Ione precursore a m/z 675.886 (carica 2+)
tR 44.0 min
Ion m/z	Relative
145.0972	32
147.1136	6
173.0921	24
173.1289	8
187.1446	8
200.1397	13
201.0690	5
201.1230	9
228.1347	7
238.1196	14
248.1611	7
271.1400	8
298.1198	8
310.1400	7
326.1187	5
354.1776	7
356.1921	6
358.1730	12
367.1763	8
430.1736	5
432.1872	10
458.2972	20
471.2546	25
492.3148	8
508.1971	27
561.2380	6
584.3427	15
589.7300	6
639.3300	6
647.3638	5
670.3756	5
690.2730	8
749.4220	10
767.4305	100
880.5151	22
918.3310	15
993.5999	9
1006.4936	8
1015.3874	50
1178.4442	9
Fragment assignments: y1 +K at 147.11; y2 +T at 248.16; y4 +PI at 458.30; y6 +PD at 670.38; y7 +P at 767.43; y8 +I at 880.52; y9 +I at 993.60; b2 +DK(+114.04) at 358.17; b3 +I at 471.25; b4 +I at 584.34; y7-H2O at 749.42; int. PPD at 310.14
Best candidate: DK(+114.04)IIPPDPITK [99%]
Modified residues: a diglycine remnant of ubiquitin on K2
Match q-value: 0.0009
Source protein: Mediator of RNA polymerase II transcription subunit 14 (MED14, O60244)
Residues: 175-185
Species: Homo sapiens

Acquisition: Organism: Homo sapiens. Recorded for this sample: strain: HAP1; material: cells; dose: 5 µM; time: 4 hours; extract: diGly (ubiquitin remnant) peptide enrichment. Protease: trypsin. The fragmentation method was HCD, and the measurements were made on Q Exactive Plus.